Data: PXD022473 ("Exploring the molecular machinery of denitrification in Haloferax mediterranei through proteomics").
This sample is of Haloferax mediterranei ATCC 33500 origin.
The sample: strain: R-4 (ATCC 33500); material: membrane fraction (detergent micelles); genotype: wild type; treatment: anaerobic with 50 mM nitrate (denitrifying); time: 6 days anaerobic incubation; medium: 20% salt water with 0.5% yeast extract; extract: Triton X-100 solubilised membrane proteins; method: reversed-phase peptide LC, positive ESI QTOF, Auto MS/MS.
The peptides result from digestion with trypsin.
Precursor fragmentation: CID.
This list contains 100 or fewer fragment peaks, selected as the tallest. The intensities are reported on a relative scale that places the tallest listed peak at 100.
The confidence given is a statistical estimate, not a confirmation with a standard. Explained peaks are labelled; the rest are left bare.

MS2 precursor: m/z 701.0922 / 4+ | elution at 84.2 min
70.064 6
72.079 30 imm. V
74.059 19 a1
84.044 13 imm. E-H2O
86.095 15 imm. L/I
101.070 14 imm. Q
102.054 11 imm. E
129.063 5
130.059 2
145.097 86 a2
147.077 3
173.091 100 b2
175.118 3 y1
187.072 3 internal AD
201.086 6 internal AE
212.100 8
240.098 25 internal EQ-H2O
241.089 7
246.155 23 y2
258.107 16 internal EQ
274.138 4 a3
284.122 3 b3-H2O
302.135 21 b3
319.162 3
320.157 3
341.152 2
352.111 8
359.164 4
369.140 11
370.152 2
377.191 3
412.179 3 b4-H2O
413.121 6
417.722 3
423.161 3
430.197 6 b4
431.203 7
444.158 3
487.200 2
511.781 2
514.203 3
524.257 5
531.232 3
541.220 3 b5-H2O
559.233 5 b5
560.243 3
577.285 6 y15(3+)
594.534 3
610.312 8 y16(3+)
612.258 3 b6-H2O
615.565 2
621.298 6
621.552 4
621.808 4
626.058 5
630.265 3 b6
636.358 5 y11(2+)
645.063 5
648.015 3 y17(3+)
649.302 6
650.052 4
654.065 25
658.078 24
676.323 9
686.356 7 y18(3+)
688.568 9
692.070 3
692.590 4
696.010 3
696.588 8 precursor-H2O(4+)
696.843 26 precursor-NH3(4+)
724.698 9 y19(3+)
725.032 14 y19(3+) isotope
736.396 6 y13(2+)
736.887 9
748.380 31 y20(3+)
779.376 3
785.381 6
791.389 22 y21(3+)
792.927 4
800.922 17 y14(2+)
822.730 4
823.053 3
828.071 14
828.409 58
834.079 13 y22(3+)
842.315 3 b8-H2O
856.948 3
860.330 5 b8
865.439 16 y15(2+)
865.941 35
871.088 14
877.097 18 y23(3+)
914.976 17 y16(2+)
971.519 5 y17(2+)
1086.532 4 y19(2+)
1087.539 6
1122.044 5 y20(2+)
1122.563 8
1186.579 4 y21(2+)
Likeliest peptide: TAEQEADDIVEEAEAKREELVAEAR, 0.99
Modified residues: none
Chemical formula: C115H189N33O48
Error: +1.2 ppm
Intensity explained: 63%
Backbone bonds with an ion: 14 of 24
Taxon: Haloferax mediterranei
Observed mass: 2800.340 Da